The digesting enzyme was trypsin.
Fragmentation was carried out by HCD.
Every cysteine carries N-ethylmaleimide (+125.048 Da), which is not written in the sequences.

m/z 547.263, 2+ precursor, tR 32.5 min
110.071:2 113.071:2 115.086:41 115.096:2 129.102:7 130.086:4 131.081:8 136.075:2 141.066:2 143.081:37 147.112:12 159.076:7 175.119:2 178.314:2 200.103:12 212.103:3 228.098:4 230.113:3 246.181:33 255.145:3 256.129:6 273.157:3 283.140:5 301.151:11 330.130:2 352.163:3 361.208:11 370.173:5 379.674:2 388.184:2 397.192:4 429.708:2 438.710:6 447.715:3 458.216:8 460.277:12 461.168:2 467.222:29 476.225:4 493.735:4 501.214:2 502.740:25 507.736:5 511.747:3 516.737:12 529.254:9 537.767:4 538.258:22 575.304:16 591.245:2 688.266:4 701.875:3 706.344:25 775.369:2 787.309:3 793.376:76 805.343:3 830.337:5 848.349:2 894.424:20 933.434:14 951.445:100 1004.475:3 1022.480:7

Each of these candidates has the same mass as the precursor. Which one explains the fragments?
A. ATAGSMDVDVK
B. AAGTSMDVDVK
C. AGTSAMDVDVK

B, sequence AAGTSMDVDVK. Totals of matched b and y ions: 13 for A, 19 for B and 11 for C.

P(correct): 0.99
Peak annotations: 115.086: a2 | 129.102: y1-H2O | 130.086: y1-NH3 | 131.081: GT-CO internal | 141.066: GT-H2O internal | 143.081: b2 | 147.112: y1 | 159.076: GT internal | 200.103: b3 | 212.103: AGT-H2O internal | 230.113: AGT internal | 246.181: y2 | 273.157: a4 | 283.140: b4-H2O | 301.151: b4 | 330.130: DVD internal | 361.208: y3 | 370.173: b5-H2O | 388.184: b5 | 397.192: y7++ | 438.710: y8-H2O++ | 447.715: y8++ | 460.277: y4 | 461.168: MDVD internal | 467.222: y9-H2O++ | 476.225: y9++ | 501.214: b6-H2O | 502.740: y10-H2O++ | 511.747: y10++ | 538.258: p-H2O++ | 575.304: y5 | 706.344: y6 | 775.369: y7-H2O | 793.376: y7 | 830.337: b9-H2O | 848.349: b9 | 894.424: y8 | 933.434: y9-H2O | 951.445: y9 | 1004.475: y10-H2O | 1022.480: y10